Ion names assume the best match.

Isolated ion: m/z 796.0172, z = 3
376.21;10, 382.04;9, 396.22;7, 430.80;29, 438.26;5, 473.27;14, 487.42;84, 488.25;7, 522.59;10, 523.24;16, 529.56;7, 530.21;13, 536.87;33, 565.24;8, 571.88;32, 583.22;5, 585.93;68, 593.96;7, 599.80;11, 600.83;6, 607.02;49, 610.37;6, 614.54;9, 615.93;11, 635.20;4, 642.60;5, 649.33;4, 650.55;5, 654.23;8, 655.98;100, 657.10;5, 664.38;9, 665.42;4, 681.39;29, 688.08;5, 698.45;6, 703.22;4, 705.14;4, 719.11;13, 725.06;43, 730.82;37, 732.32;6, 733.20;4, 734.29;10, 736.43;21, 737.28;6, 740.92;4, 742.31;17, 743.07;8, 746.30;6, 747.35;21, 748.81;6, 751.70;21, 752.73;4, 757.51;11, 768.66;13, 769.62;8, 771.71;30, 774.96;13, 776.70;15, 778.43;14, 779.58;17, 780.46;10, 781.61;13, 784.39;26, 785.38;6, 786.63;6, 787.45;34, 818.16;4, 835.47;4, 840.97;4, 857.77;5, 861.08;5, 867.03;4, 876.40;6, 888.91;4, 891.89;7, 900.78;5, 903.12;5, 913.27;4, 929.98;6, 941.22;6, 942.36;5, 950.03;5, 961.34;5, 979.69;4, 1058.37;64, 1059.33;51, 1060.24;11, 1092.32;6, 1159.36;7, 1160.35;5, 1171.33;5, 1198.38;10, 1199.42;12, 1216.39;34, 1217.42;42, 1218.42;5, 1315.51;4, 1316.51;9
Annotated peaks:
mz,ion
635.20,y5
961.34,y7 +YY
1058.37,y8 +P
1216.39,y10 +GT
1315.51,y11 +V
867.03,y14++ +HS[+79.9663]L
583.22,b3 +[+229.1629]-TT[+79.9663]A
654.23,b4 +A
585.93,b8++
614.54,b9++ +G
876.40,b13++
950.03,b14++ +M[+15.9949]
599.80,y10-H2O++
888.91,y16-H3PO4++
430.80,b6-H3PO4++
487.42,b7-H3PO4++
615.93,b10-H3PO4++
655.98,b10-H2O++
664.38,b11-H3PO4++
565.24,b3-H2O or b9-H3PO4++
1059.33,y8 iso1
Best candidate: [+229.1629]-TT[+79.9663]AAHS[+79.9663]LVGTPYYM[+15.9949]SPER
Assignment confidence: 0.50
Other candidates: [+229.1629]-T[+79.9663]TAAHS[+79.9663]LVGTPYYM[+15.9949]SPER (0.45)
Measured neutral mass: 2385.030 Da

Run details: Sampled organism(s): Homo sapiens. Experimental condition: material: liver biopsy; clinical group: chronic hepatitis C virus infection; treatment: before and after direct-acting antiviral therapy mixed in TMT plex. Mass spectrometer: Orbitrap Fusion. Expect fragment mass errors of up to 0.5 m/z.